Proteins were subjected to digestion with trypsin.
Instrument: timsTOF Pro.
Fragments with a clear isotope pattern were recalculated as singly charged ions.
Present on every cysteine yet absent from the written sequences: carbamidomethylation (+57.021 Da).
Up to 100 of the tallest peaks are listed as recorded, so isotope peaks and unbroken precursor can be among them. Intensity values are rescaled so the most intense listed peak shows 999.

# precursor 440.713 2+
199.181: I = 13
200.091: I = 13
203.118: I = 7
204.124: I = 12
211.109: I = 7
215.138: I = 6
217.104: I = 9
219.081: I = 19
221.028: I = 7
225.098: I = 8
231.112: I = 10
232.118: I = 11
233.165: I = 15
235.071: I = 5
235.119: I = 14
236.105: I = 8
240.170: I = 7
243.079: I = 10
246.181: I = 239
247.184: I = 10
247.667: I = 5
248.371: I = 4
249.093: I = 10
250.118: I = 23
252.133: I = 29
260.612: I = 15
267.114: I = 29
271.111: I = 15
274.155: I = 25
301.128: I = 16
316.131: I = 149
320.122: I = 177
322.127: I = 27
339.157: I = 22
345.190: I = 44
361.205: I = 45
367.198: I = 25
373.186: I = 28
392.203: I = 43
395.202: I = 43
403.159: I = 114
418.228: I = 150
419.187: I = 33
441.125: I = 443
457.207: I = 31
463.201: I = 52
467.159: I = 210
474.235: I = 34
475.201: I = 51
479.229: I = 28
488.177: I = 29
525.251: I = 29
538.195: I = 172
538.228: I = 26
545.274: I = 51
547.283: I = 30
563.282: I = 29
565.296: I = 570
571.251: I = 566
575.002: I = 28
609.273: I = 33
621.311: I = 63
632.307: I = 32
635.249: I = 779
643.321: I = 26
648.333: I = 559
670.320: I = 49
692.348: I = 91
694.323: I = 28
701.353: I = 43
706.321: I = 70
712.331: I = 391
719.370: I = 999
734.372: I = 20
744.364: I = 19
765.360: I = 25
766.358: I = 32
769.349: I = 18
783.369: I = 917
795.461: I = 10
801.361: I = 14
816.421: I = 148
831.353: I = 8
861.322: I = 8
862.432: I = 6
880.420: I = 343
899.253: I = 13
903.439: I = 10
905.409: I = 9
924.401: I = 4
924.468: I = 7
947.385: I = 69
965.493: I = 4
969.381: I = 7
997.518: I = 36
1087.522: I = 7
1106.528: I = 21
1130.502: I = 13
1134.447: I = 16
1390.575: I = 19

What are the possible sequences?
PAM[Oxidation]FGDVK, 0.99

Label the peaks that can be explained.
219.081 int(AM[Oxidation]), 246.181 y2, 247.184 y2+i, 252.133 b3-CH4SO, 316.131 b3, 320.122 int(FGD), 361.205 y3, 418.228 y4, 463.201 b4, 467.159 int(M[Oxidation]FGD), 547.283 y5-H2O, 565.296 y5, 571.251 b6-CH4SO, 635.249 b6, 648.333 y6-CH4SO, 670.320 b7-CH4SO, 694.323 y6-H2O, 712.331 y6, 719.370 y7-CH4SO, 765.360 y7-H2O, 783.369 y7, 880.420 precursor

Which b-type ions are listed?
b3, b4 and b6.